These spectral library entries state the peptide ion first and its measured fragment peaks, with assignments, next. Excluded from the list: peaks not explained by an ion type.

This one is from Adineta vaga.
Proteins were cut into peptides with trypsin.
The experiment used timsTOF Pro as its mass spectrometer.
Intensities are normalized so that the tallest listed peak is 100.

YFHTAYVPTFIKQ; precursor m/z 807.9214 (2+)
388.26 21 y(3)+
448.20 47 b(3)+
531.24 9 b(4)-H2O+
549.24 33 b(4)+
592.29 13 a(5)+
602.28 10 b(5)-H2O+
620.28 36 b(5)+
643.86 26 y(11)-H2O++
644.35 33 y(11)-NH3++
652.86 100 y(11)++
661.83 9 b(11)-H2O++
733.43 90 y(6)+
765.33 8 b(6)-H2O+
783.35 51 b(6)+
798.92 25 precursor-H2O++
799.42 53 precursor-NH3++
832.49 46 y(7)+
864.40 8 b(7)-H2O+
882.41 44 b(7)+
995.56 27 y(8)+
1066.60 33 y(9)+
1167.65 26 y(10)+
1304.70 12 y(11)+
Match probability: 99%

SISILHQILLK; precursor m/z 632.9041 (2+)
260.20 9 y(2)+
270.15 13 b(3)-H2O+
288.16 19 b(3)+
355.24 11 internal-QIL
373.28 10 y(3)+
379.21 20 internal-LHQ
381.22 8 b(7)-H2O++
383.23 15 b(4)-H2O+
401.24 9 b(4)+
489.33 8 y(8)++
492.30 18 internal-ILHQ
532.85 79 y(9)++
614.42 36 y(5)+
623.39 14 a(6)+
651.38 26 b(6)+
751.49 100 y(6)+
779.44 33 b(7)+
864.57 78 y(7)+
892.53 31 b(8)+
977.61 9 a(9)+
977.65 24 y(8)+
987.60 7 b(9)-H2O+
1005.61 40 b(9)+
1064.69 74 y(9)+
Match probability: 85%